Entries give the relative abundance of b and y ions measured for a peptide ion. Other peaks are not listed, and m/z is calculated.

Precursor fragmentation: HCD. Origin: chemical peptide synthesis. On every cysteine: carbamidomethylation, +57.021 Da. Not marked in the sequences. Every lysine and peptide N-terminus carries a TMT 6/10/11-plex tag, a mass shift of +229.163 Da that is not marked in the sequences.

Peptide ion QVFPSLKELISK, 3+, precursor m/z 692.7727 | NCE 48
120.08	7	imm(F)
358.23	100	b1
376.28	16	y1
457.30	51	b2
463.31	31	y2
576.39	21	y3
588.39	2	y6++
604.37	27	b3
629.90	2	b7++
644.93	1	y7++
688.45	2	y8++
689.48	10	y4
694.42	8	b8++
736.98	8	y9++
750.96	2	b9++
788.45	4	b5
810.51	2	y10++
818.52	8	y5
901.53	3	b6
1472.95	1	y9

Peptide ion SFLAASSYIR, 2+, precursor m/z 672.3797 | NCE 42
175.12	100	y1
288.20	13	y2
317.20	50	b1
451.27	8	y3
464.27	55	b2
538.30	7	y4
577.35	65	b3
625.33	10	y5
648.39	80	b4
696.37	12	y6
719.43	43	b5
767.40	22	y7
806.46	30	b6
880.49	15	y8
893.49	20	b7
1027.56	14	y9
1056.56	3	b8

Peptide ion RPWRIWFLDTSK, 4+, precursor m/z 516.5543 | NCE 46
193.64	11	b1++
242.17	1	b2++
275.84	17	b4+++
313.53	5	b5+++
335.21	2	b3++
375.56	9	b6+++
376.28	77	y1
386.27	15	b1
396.74	1	y5++
413.26	25	b4++
424.58	9	b7+++
463.31	100	y2
469.80	20	b5++
500.62	15	b9+++
562.84	19	b6++
564.36	48	y3
636.37	12	b7++
669.40	7	b3
679.38	34	y4
692.91	4	b8++
750.43	18	b9++
792.47	12	y5
939.53	2	y6
1124.67	1	b6
1238.70	2	y8

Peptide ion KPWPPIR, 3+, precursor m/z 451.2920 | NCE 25
175.12	49	y1
241.66	1	y4++
294.22	100	b1++
342.74	3	b2++
383.22	9	y6++
385.26	3	y3
435.78	55	b3++
482.31	30	y4
484.31	14	b4++
532.84	2	b5++
587.43	18	b1
589.38	58	b6++
668.39	3	y5
765.44	61	y6
870.56	3	b3

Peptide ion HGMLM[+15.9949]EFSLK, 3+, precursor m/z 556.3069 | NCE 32
212.63	1	b2++
245.18	1	y2++
278.15	7	b3++
334.69	39	b4++
367.23	6	b1
376.28	60	y1
408.21	61	b5++
424.25	9	b2
472.73	49	b6++
489.36	42	y2
500.27	6	y6++
546.26	5	b7++
555.29	45	b3
556.81	82	y7++
576.39	100	y3
589.78	3	b8++
668.38	41	b4
723.46	32	y4
815.41	11	b5
852.50	21	y5
944.45	14	b6
999.54	2	y6

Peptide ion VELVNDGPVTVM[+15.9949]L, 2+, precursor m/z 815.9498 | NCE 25
279.14	100	y2
329.24	2	b1
378.21	20	y3
458.28	3	b2
479.25	20	y4
571.37	6	b3
670.43	21	b4
675.37	3	y6
732.40	2	y7
899.50	23	b6
956.53	32	b7
1053.58	1	b8
1152.65	32	b9
1253.69	11	b10
1352.76	13	b11

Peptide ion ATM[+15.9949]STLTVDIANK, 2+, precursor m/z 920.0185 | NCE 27
301.21	3	b1
376.28	3	y1
402.26	2	b2
490.32	3	y2
549.29	1	b3
561.36	4	y3
674.44	8	y4
737.37	1	b5
789.47	4	y5
850.45	2	b6
888.54	100	y6
951.50	1	b7
989.58	3	y7
1102.67	1	y8
1165.60	3	b9